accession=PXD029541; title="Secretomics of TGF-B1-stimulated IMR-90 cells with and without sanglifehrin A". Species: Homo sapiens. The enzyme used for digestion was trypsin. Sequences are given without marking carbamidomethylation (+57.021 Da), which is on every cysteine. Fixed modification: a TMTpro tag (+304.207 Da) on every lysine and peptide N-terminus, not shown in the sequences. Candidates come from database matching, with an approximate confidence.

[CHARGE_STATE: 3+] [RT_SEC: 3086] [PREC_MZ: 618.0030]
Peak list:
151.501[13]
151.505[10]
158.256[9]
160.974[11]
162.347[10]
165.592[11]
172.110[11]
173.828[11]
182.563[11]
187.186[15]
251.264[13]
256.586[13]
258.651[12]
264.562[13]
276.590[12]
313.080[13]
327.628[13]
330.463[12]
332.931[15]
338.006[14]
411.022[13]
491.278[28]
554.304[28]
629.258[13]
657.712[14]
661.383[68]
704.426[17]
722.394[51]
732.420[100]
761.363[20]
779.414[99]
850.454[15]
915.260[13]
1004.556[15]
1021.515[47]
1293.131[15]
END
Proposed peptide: GEIGAVGNAGPAGPAGPR
Match confidence: 0.90
Other contenders: nothing close
Monoisotopic mass: 1850.9923 Da | Mass error: -2.8 ppm | From protein: Collagen alpha-2(I) chain (COL1A2, P08123) | Taxon: Homo sapiens | Neutral mass: 1850.987 Da
Peak labels:
mz,ion
491.278,b2
554.304,y6
661.383,b4
704.426,a5
722.394,y8
732.420,b5
779.414,y9
850.454,y10
1021.515,y12